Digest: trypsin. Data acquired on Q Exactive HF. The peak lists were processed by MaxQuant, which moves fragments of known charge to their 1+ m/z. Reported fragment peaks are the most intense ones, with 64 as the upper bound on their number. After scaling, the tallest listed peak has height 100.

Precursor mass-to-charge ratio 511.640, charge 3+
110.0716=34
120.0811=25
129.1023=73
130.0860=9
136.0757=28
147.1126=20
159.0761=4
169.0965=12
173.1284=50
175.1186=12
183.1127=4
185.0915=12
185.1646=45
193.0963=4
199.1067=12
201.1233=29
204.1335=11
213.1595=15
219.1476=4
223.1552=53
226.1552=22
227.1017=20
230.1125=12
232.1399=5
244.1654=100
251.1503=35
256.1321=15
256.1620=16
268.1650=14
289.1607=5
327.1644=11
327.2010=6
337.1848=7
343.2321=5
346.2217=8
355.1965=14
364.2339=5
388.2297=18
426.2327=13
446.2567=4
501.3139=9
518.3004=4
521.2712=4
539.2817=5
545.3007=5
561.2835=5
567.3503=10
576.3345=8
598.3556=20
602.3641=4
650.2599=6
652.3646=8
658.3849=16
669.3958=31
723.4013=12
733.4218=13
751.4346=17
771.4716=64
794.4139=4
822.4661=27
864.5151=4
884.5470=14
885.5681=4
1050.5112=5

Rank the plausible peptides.
VIKPEPSLASPAVPK (0.99)

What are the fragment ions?
129.1023 y1-H2O; 130.0860 y1-NH3; 147.1126 y1; 185.1646 a2; 213.1595 b2; 226.1552 y2-H2O; 244.1654 y2; 256.1620 y5++; 268.1650 PAV internal; 327.1644 ASPA internal; 337.1848 KPE-H2O internal; 343.2321 y3; 355.1965 KPE internal; 567.3503 b5; 598.3556 y6; 652.3646 y7-NH3; 669.3958 y7; 733.4218 b7-H2O; 751.4346 b7; 864.5151 b8

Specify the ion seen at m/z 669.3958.
The ion at m/z 669.3958 is y7, corresponding to the last 7 residues (ASPAVPK), charge 1+.

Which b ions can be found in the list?
b2, b5, b7 and b8.

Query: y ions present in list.
y1, y2, y3, y5, y6 and y7.